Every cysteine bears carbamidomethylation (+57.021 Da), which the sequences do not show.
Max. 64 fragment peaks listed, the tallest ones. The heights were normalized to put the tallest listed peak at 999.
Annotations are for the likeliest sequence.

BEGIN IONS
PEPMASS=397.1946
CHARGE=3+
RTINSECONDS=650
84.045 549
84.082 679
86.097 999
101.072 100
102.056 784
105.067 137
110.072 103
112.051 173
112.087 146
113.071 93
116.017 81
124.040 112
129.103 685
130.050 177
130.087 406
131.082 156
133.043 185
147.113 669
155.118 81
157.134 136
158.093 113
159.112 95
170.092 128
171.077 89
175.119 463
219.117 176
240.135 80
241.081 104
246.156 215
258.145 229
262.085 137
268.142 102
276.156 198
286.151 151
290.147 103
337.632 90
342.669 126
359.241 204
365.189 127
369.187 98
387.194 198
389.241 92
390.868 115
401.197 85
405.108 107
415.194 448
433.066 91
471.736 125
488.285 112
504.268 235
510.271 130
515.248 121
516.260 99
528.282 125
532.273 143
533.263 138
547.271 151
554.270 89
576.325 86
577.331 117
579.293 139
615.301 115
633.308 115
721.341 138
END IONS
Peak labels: 147.113 y1 +K | 276.156 y2 +E | 533.263 y4 +EQ | 286.151 b2 +ER | 415.194 b3 +E | 528.282 b4 +L | 129.103 y1-H2O | 130.087 y1-NH3 | 258.145 y2-H2O | 515.248 y4-H2O | 268.142 b2-H2O | 510.271 b4-H2O | 102.056 a1 | 387.194 a3 | 84.045 imm E-H2O | 84.082 imm K-NH3 | 86.097 imm L/I | 101.072 imm Q | 112.087 imm R-NH3
Assignment: ERELEEQEK
Match confidence: 99%
Mods: none
Theoretical neutral mass: 1188.5622 Da
Mass error: -0.2 ppm
Backbone bonds with an ion: 6 of 8
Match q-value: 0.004
Protein match: Ubiquitin carboxyl-terminal hydrolase 47 (USP47, Q96K76)
Location: 589-597
Neutral mass: 1188.562 Da
Order not fixed by the main ion series: E1-R2, E6-Q7

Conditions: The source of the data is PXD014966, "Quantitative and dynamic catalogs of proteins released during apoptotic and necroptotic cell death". The biological material was derived from Homo sapiens. Sample conditions: treatment: vehicle (DMSO); time: 7 h; method: label-free. Enzyme used for proteolysis: trypsin. Dissociation method: HCD.